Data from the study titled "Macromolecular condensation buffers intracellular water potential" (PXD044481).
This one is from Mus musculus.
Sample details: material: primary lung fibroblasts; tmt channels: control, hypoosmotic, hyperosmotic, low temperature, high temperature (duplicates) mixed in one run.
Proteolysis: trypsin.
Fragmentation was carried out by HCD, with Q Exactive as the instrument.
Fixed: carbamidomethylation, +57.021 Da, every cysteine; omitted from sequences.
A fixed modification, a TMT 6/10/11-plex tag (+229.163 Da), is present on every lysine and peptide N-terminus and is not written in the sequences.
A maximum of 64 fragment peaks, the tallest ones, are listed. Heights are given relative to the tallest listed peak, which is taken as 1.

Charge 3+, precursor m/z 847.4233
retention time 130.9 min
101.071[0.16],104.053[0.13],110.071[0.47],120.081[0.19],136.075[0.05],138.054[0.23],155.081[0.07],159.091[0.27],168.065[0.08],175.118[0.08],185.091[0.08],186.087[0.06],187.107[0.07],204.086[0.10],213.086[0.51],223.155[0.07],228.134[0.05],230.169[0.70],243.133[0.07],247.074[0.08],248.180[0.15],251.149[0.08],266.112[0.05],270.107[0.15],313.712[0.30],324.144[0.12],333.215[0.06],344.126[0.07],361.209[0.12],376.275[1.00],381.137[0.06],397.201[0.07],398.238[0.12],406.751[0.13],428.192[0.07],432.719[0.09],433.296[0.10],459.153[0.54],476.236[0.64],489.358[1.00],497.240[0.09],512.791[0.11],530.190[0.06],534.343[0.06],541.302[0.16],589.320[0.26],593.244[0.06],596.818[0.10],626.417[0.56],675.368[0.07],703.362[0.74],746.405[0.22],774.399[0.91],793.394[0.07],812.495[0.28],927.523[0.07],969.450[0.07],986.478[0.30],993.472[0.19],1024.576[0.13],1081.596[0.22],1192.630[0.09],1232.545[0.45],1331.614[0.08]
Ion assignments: 376.28 (y(1) +K); 489.36 (y(2) +L); 626.42 (y(3) +H); 313.71 (y(3) 2+); 812.50 (y(4) +W); 406.75 (y(4) 2+); 927.52 (y(5) +D); 1024.58 (y(6) +P); 512.79 (y(6) 2+); 1081.60 (y(7) +G); 541.30 (y(7) 2+); 361.21 (b(1) +M); 476.24 (b(2) +D); 589.32 (b(3) +I); 703.36 (b(4) +N); 774.40 (b(5) +A); 986.48 (b(7) +PD); 1232.55 (b(9) +MD); 1331.61 (b(10) +V); 398.24 (y(4)-NH3 2+); 1192.63 (y(8)-NH3); 596.82 (y(8)-NH3 2+); 969.45 (b(7)-NH3); 333.22 (a(1)); 675.37 (a(4)); 746.41 (a(5)); 155.08 (int GP); 185.09 (int PD-CO); 186.09 (int NA); 213.09 (int PD); 223.16 (int HL-CO); 228.13 (int IN); 247.07 (int DM); 251.15 (int HL); 270.11 (int GPD); 324.14 (int WH); 344.13 (int PDM); 459.15 (int PDMD); 101.07 (Imm-Q); 104.05 (Imm-M); 110.07 (Imm-H); 159.09 (Imm-W); 230.17 (whole tag)
Assignment: MDINAPDMDVQGPDWHLK
Confidence in the match: 99%
Modified residues: only the fixed ones; Explained intensity: 86%; Cleavages seen: 15 of 17; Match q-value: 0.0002; Source protein: AHNAK nucleoprotein (Ahnak, E9Q616); Species: Mus musculus; Residues whose order the peaks leave open: P6-D7, M8-D9